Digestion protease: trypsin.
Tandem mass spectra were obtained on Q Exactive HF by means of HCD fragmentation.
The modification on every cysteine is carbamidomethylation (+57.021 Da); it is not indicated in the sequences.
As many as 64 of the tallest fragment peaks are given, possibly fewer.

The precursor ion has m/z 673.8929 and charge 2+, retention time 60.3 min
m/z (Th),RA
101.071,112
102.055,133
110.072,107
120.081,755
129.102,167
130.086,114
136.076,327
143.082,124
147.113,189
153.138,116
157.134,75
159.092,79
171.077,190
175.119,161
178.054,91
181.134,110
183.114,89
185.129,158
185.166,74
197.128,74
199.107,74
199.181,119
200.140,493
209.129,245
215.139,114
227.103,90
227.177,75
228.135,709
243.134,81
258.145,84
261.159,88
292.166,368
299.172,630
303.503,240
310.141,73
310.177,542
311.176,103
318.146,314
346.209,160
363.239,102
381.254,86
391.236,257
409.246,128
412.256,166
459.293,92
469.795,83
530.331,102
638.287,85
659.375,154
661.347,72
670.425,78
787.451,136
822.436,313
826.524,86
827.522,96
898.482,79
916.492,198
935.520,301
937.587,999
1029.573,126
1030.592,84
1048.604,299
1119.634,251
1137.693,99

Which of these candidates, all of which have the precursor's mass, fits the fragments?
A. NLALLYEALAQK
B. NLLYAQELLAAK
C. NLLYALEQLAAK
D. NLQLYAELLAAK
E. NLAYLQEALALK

A: NLALLYEALAQK. Matching the b and y ions to the spectrum gives 12 for A, 3 for B, 5 for C, 3 for D and 5 for E.

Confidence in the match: 99%
Fragment annotation: {"y1": 147.113, "y3": 346.209, "y4": 459.293, "y5": 530.331, "y6": 659.375, "y7": 822.436, "y8": 935.520, "y9": 1048.604, "y10": 1119.634, "b2": 228.135, "b3": 299.172, "b4": 412.256, "y1-H2O": 129.102, "y1-NH3": 130.086, "y2-NH3": 258.145, "y9-H2O": 1030.592, "a2": 200.140, "Imm-Q": 101.071, "Imm-E": 102.055, "Imm-Y": 136.076}